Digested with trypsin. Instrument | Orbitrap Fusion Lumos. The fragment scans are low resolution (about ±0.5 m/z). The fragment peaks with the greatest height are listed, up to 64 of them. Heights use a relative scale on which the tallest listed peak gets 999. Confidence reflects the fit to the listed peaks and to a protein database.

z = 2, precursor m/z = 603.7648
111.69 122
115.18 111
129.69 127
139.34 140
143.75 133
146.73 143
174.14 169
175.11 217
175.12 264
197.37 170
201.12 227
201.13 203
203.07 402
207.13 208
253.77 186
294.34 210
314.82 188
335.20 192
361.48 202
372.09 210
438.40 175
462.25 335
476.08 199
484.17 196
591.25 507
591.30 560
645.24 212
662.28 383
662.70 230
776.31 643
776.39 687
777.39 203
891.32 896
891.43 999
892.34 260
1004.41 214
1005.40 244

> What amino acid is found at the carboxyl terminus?
Arginine, i.e. R.

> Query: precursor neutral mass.
1205.515 Da, calculated as (m/z − 1.00728) × 2.

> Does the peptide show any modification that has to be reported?
Modifications to report: none.

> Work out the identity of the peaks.
891.43 [y8], 776.39 [y7], 591.30 [y5], 203.07 [b2], 662.28 [y6], 462.25 [y4], 892.34 [y8 isotope], 175.11 [y1 or a2], 1004.41 [y9], 645.24 [y6-NH3], 777.39 [y7 isotope]

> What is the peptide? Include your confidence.
SDLDNAESAER
Match probability: 99%
Other contenders: n/a

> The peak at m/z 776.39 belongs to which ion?
m/z 776.39 = y7; the last 7 residues (NAESAER), charge 1+.

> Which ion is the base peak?
m/z 891.43: y8, the last 8 residues (DNAESAER), charge 1+.

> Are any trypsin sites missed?
None were missed.